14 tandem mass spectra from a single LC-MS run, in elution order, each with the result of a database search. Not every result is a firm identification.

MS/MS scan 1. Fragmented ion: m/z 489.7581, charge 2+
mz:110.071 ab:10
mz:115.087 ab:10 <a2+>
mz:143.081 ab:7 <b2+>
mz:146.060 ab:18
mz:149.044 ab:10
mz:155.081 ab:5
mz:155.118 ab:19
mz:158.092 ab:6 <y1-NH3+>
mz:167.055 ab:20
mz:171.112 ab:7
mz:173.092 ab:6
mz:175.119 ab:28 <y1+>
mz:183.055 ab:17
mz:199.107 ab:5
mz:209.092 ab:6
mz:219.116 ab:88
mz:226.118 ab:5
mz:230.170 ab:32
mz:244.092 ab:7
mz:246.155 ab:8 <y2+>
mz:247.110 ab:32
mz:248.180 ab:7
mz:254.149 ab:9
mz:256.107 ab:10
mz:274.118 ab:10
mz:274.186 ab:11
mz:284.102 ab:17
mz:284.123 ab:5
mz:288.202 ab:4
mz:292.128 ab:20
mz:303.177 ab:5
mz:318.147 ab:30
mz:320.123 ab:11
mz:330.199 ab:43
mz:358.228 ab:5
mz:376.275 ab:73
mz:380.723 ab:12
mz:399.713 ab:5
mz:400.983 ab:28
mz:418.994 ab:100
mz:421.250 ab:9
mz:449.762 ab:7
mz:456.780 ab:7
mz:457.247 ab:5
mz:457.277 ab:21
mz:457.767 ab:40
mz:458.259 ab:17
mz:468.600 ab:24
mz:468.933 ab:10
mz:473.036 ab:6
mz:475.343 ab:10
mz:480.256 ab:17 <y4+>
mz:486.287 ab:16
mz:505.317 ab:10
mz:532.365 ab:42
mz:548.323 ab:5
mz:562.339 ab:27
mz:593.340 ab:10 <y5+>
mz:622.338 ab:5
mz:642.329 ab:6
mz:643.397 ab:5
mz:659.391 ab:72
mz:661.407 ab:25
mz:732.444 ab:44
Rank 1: AADQIAYAR - about even

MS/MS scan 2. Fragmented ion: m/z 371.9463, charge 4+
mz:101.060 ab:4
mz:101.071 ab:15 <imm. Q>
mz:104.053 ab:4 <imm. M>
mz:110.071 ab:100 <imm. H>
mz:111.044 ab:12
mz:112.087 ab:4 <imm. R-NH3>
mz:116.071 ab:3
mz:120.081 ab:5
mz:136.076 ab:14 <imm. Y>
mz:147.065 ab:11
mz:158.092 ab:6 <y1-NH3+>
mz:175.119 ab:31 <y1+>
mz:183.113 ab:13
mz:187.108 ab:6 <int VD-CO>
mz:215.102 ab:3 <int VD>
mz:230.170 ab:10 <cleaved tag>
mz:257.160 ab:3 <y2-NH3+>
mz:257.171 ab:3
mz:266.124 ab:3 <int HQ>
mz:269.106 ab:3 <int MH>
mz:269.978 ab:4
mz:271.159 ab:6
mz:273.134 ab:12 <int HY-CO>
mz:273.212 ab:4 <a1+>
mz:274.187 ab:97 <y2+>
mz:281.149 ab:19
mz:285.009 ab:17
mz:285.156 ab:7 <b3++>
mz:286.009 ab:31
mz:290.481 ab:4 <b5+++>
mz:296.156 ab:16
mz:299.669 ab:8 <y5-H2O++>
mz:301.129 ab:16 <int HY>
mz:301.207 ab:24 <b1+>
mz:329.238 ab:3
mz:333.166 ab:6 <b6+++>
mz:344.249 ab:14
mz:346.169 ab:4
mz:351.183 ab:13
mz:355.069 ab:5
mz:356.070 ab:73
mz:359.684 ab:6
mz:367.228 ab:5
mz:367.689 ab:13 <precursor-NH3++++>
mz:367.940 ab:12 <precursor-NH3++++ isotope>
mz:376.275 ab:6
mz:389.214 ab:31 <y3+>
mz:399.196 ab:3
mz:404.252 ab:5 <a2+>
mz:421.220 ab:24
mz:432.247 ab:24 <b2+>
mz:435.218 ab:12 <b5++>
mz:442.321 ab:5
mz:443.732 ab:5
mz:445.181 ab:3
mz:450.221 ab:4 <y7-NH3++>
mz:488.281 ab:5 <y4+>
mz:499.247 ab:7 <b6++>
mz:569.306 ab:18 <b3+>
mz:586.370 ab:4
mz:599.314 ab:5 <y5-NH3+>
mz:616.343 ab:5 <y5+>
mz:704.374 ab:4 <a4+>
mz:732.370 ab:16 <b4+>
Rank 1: [+229.1629]-AMHYHQVDVR - almost certain

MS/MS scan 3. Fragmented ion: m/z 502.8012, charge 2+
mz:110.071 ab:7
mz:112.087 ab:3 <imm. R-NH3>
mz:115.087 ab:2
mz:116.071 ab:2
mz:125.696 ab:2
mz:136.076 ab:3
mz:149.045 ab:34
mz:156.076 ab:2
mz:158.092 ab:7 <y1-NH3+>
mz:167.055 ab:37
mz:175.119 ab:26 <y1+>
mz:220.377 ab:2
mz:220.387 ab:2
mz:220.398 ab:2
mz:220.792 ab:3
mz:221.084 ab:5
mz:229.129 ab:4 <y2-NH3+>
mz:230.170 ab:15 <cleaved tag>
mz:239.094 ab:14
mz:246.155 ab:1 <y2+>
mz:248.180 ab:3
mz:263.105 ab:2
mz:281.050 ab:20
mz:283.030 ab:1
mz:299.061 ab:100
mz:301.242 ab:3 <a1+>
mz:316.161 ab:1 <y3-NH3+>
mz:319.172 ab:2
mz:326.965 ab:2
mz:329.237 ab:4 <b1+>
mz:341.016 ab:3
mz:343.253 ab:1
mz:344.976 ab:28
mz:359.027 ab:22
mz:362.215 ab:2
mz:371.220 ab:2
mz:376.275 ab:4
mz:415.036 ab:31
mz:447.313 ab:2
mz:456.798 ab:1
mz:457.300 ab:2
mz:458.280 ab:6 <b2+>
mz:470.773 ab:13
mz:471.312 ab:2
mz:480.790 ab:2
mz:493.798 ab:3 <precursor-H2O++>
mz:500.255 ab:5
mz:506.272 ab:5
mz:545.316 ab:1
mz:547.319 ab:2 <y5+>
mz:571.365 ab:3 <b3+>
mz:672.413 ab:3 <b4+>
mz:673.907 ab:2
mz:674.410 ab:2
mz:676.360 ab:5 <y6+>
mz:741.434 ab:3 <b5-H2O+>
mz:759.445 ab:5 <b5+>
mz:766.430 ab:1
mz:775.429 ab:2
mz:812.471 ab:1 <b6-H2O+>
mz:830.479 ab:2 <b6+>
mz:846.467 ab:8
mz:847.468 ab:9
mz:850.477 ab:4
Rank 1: [+229.1629]-VEITSAR - almost certain

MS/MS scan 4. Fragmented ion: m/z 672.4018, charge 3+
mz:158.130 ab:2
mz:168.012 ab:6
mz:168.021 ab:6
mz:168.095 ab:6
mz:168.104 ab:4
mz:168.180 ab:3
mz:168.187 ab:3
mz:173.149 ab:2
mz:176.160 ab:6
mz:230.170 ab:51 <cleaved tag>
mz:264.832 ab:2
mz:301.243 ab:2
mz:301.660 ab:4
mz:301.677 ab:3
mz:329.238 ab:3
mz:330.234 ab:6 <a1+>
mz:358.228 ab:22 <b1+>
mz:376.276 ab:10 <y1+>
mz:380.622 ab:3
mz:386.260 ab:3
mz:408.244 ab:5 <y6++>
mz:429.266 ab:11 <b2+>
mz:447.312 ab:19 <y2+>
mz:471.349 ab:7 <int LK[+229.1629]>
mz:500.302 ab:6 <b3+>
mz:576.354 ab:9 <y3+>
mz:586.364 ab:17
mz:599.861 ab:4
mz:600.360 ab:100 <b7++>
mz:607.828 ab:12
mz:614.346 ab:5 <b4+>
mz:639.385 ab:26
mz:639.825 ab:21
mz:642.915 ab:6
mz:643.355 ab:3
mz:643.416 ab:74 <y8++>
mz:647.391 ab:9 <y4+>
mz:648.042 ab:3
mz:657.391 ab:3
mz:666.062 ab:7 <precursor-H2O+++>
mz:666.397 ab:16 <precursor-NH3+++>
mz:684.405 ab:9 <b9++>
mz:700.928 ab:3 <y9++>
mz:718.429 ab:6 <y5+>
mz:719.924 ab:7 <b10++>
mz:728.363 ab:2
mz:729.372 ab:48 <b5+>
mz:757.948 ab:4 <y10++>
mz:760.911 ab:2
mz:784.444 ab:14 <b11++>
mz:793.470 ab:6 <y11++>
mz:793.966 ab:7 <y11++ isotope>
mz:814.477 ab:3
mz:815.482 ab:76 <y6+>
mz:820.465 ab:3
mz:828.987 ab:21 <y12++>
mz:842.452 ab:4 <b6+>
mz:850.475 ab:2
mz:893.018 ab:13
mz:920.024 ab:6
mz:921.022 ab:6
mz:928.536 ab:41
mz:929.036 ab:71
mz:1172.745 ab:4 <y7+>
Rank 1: [+229.1629]-QAANDLK[+229.1629]PAAEAK[+229.1629] as its M+1 isotope - almost certain

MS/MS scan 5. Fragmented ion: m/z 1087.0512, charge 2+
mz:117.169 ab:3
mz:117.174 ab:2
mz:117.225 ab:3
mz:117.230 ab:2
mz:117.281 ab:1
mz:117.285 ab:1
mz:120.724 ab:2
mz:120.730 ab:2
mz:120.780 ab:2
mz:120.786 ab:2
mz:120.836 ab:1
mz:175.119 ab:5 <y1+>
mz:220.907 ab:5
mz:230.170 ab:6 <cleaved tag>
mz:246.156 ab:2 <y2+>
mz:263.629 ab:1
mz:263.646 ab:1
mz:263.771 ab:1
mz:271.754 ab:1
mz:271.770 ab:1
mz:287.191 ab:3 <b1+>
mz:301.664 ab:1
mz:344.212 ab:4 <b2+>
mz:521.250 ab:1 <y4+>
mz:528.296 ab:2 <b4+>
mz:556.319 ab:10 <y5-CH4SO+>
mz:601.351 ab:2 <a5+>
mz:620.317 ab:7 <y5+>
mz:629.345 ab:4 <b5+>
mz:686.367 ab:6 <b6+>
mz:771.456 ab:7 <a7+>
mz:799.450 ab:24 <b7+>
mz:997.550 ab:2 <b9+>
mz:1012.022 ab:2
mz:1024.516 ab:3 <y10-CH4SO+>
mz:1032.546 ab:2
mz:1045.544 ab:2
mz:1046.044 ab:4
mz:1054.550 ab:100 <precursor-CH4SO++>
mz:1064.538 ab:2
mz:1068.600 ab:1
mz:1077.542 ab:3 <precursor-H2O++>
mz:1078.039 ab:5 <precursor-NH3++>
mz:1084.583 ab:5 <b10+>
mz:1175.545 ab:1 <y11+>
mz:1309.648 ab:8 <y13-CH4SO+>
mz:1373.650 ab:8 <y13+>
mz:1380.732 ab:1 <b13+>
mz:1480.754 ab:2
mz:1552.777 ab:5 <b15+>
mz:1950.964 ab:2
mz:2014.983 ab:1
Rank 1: [+229.1629]-GGPSTGLPTSPAQGDVQM[+15.9949]AR as its M+1 isotope - almost certain

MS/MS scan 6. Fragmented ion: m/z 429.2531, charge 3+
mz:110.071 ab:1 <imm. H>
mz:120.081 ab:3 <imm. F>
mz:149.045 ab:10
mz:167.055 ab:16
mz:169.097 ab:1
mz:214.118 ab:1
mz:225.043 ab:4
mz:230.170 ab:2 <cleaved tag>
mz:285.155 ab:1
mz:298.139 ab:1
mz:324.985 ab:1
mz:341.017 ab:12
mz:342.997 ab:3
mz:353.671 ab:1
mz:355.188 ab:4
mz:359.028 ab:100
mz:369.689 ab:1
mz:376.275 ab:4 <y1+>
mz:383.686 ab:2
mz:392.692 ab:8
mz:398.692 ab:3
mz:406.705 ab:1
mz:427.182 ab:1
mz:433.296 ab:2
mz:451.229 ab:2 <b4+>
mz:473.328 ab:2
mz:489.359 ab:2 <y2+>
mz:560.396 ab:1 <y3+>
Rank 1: HEAIFQALK[+229.1629] - about even

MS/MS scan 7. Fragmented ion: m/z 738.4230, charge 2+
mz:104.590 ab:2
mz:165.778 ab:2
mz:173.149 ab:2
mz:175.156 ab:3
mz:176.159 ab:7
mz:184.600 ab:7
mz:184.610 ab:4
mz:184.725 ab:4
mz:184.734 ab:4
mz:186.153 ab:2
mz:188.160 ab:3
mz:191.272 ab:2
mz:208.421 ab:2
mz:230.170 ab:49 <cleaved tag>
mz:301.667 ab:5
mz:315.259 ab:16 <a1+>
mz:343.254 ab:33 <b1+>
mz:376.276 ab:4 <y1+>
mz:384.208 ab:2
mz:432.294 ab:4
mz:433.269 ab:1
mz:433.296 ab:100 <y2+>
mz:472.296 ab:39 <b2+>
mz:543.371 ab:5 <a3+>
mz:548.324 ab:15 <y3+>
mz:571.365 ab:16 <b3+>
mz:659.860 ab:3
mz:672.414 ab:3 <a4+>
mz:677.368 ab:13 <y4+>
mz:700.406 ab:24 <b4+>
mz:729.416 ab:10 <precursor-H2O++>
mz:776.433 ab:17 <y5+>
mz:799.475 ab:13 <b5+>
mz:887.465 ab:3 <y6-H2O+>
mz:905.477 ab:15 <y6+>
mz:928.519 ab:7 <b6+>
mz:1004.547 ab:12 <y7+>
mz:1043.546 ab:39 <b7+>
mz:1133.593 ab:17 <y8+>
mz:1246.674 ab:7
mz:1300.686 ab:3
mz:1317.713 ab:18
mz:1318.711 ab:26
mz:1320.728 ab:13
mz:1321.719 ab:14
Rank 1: [+229.1629]-IEVEVEN[+0.9840]GK[+229.1629] - almost certain

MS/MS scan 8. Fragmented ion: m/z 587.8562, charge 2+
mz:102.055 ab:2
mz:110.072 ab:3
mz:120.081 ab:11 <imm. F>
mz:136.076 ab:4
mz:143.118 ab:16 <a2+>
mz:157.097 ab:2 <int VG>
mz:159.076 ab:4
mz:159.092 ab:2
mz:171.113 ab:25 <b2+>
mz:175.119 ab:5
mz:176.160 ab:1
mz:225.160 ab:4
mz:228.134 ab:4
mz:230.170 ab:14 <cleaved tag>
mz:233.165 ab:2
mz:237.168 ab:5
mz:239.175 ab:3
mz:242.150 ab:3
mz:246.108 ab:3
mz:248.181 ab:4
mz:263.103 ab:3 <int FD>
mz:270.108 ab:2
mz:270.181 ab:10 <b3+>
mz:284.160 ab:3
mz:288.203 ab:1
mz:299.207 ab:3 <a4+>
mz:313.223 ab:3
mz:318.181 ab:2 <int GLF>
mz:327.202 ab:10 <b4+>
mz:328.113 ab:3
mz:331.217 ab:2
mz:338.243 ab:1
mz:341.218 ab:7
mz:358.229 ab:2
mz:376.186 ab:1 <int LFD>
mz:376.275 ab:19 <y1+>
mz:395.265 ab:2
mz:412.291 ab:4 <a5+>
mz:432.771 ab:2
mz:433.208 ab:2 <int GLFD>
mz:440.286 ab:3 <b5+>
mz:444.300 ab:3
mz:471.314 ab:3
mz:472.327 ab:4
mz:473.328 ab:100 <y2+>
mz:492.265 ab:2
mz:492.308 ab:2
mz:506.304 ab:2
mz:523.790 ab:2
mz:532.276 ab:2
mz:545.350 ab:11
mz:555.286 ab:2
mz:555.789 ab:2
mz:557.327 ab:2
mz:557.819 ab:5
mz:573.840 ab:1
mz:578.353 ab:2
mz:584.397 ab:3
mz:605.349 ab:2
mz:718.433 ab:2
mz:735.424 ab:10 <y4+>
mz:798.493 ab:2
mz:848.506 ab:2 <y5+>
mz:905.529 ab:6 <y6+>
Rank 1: AVVGLFDPK[+229.1629] - almost certain

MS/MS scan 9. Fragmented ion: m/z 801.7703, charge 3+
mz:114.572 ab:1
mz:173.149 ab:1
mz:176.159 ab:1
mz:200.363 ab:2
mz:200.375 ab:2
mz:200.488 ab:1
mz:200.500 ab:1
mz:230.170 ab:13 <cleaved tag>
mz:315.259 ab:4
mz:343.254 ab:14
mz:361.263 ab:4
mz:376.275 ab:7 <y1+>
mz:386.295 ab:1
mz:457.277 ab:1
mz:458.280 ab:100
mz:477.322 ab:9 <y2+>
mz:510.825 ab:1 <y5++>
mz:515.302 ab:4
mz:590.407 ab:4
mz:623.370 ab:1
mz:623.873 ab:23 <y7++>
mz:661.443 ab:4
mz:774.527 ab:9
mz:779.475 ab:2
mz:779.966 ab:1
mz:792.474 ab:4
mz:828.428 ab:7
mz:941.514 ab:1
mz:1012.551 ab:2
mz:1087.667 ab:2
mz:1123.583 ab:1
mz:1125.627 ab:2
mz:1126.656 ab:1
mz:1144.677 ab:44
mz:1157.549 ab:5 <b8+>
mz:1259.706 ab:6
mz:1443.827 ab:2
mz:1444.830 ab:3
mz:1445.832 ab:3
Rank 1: [+229.1629]-CFVNSVYDPEK[+229.1629]GETK[+229.1629] - more likely than not

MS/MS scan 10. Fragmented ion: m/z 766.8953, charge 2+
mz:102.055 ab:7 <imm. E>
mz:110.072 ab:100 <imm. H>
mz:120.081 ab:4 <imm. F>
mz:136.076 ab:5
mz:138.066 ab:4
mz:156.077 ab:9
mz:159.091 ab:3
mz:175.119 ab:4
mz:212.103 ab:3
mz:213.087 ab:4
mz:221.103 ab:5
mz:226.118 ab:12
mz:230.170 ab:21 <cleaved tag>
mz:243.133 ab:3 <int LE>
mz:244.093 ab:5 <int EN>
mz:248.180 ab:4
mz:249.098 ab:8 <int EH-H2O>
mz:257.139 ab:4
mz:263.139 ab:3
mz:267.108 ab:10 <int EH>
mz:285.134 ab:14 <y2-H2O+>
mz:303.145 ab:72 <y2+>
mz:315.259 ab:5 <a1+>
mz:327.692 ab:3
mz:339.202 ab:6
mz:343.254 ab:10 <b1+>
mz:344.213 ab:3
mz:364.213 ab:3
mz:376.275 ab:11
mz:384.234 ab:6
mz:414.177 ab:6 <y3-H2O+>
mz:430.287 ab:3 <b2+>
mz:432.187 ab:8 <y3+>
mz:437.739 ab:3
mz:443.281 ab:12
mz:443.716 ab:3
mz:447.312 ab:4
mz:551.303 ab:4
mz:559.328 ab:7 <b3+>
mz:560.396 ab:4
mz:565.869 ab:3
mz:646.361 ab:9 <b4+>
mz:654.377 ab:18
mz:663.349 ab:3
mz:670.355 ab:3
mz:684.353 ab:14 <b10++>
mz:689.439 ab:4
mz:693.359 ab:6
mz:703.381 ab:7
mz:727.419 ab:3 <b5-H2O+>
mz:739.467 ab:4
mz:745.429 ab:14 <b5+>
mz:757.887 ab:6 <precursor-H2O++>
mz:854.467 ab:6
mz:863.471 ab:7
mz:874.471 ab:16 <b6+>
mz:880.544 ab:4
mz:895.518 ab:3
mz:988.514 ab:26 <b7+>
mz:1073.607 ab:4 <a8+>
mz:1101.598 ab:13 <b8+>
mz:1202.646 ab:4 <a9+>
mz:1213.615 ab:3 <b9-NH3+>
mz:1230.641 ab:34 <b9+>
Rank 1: [+229.1629]-LSESVENLEHF - almost certain

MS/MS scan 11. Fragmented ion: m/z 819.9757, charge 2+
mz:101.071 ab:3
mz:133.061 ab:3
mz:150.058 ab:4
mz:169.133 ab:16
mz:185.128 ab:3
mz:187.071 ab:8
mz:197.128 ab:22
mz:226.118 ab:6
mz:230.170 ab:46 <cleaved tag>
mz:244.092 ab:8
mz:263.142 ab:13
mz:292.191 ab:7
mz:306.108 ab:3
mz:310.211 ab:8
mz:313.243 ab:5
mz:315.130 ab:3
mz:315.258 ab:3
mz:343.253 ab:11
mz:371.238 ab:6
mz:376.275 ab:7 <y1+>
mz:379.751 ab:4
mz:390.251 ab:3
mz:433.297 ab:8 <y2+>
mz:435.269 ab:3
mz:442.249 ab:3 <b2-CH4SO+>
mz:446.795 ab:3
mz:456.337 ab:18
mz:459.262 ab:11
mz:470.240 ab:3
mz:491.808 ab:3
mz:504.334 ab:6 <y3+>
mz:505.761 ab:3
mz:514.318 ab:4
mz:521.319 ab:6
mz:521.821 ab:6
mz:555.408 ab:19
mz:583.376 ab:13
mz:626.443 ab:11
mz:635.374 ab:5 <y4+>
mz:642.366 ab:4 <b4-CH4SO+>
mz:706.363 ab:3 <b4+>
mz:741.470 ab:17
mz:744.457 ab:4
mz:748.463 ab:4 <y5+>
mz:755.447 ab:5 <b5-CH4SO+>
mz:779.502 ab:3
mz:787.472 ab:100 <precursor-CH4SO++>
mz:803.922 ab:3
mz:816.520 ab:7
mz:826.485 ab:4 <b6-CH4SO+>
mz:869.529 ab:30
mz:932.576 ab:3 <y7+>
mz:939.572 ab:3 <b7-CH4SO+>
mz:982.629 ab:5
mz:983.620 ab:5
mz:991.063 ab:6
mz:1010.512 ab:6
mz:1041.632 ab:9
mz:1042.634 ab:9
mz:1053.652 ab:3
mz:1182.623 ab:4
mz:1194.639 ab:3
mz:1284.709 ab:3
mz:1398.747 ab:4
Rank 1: [+229.1629]-M[+15.9949]ESILALMAGK[+229.1629] as its M+1 isotope - highly likely

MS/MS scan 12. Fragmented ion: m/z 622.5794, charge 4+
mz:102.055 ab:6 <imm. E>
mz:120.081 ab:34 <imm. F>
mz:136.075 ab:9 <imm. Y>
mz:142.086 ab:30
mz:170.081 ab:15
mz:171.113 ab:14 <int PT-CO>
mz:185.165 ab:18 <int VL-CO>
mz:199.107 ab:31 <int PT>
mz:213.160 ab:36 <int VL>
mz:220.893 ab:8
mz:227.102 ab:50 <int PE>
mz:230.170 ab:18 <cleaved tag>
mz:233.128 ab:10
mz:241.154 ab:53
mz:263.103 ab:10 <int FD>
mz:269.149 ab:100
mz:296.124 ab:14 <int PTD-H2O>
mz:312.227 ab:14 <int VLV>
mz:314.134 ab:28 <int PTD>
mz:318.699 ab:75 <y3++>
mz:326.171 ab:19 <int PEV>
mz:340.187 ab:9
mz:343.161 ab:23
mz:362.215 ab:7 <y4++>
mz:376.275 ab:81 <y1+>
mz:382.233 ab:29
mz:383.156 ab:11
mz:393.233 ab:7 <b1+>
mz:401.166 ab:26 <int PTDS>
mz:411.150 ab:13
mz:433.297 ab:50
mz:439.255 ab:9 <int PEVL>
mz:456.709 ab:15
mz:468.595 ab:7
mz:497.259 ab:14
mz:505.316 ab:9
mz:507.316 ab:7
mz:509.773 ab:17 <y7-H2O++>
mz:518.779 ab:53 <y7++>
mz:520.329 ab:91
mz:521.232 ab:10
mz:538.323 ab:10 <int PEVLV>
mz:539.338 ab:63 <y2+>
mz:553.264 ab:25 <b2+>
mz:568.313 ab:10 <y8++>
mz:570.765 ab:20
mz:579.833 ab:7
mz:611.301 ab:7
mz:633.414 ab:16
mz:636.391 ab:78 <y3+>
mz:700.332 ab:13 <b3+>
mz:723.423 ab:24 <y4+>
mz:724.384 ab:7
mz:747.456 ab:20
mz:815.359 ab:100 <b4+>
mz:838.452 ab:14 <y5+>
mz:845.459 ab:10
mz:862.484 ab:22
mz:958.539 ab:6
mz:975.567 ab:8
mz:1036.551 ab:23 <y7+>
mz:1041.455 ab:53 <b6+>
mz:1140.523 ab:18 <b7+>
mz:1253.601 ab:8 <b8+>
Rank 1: [+229.1629]-YC[+57.0215]FDPEVLVVPTDSPYK[+229.1629] - almost certain

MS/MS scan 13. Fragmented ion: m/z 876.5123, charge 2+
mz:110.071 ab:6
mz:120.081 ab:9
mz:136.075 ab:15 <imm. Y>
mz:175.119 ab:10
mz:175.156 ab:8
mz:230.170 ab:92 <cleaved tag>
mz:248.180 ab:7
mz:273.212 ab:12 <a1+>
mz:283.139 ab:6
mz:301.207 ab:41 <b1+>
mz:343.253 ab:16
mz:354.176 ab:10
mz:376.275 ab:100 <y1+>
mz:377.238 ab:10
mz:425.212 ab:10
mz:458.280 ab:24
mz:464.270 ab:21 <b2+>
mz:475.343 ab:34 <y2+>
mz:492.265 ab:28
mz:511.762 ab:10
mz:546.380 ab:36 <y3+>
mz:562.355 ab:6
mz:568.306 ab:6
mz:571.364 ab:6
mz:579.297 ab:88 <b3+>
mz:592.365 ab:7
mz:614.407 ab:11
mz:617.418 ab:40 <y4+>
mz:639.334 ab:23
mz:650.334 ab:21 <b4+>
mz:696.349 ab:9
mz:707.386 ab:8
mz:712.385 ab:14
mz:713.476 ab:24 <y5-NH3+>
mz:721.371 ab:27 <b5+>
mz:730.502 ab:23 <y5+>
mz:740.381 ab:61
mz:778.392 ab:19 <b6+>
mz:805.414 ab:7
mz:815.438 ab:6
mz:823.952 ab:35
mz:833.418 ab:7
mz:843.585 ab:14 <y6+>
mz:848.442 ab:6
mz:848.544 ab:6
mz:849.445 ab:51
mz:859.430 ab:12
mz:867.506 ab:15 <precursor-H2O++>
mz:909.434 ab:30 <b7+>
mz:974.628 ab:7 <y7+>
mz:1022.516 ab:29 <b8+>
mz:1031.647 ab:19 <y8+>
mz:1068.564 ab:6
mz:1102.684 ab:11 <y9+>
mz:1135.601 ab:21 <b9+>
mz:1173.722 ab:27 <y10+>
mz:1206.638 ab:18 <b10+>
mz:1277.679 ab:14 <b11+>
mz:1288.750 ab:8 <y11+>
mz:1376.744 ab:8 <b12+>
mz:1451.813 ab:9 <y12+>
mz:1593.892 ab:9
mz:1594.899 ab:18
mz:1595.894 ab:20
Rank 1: [+229.1629]-AYDAAGMLLAAVK[+229.1629] - almost certain

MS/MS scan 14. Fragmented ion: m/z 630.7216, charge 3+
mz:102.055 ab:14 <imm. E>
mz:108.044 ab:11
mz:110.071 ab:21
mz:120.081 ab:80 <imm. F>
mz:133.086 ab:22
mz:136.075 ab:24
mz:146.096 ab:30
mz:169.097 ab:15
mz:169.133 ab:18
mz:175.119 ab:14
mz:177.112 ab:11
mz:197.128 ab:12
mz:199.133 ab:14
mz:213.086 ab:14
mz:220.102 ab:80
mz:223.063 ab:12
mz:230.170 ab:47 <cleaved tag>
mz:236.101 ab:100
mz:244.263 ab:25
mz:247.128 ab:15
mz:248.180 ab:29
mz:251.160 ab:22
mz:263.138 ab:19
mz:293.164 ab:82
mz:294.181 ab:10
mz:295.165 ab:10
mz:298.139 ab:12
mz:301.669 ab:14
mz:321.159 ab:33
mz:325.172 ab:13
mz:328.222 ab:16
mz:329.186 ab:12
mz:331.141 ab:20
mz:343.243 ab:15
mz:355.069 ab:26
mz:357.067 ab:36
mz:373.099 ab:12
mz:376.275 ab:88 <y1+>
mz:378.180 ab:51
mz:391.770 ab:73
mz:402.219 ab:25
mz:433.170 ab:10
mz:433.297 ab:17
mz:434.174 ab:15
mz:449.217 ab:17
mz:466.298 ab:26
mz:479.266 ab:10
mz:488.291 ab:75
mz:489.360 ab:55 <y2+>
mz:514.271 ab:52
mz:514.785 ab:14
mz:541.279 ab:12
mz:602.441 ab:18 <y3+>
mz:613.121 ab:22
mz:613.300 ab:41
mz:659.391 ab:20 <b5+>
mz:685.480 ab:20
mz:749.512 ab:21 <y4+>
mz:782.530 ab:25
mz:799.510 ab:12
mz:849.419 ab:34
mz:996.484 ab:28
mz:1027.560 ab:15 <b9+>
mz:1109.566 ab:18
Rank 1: [+229.1629]-AGLSTPAEALFLIK[+229.1629] as its M+1 isotope - more likely than not

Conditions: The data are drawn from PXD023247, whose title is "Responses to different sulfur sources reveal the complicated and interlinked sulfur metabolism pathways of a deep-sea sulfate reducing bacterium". The sample derives from Oceanidesulfovibrio marinus. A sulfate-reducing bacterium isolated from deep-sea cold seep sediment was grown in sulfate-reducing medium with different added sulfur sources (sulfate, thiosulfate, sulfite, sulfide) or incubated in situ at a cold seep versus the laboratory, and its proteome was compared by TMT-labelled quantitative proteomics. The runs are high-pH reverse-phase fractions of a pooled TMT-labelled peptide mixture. Recorded for this sample: run type: fraction series; strain: CS1; material: cells. The protease here was trypsin. Acquired on Q Exactive Plus with HCD.